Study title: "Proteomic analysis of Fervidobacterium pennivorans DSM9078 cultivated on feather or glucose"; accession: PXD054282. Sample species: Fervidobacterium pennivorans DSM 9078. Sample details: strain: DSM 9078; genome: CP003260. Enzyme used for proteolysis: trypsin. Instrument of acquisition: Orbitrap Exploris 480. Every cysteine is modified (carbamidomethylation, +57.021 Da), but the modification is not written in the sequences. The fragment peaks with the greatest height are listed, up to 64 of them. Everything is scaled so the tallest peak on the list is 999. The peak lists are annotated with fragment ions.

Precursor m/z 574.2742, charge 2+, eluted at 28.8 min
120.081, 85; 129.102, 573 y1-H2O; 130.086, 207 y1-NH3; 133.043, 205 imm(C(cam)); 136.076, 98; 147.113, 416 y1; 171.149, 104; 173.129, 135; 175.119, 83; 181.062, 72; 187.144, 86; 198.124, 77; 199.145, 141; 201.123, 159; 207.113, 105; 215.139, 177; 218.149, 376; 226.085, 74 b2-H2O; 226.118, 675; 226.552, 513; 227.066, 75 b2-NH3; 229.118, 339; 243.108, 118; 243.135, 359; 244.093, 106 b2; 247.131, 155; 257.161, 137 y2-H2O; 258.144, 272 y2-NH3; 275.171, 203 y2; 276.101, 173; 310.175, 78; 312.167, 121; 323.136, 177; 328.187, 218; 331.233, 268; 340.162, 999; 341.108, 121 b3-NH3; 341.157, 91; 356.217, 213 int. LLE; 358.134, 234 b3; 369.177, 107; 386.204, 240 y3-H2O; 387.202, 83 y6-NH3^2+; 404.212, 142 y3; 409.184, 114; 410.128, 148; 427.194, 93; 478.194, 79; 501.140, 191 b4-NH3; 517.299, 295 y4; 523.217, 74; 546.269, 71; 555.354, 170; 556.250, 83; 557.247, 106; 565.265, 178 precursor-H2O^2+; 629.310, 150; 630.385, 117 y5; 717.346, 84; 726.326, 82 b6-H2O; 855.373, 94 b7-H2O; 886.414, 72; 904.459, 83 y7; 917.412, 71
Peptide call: QDNCLLEQK
P(correct): 0.99
Modified residues: only the fixed ones | Mass error: -0.1 ppm | Bonds covered: 7 of 8 | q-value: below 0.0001 | From protein: Elongation factor Ts (tsf, H9UB54) | Neutral mass: 1146.534 Da | Residues the ladder does not order: Q1-D2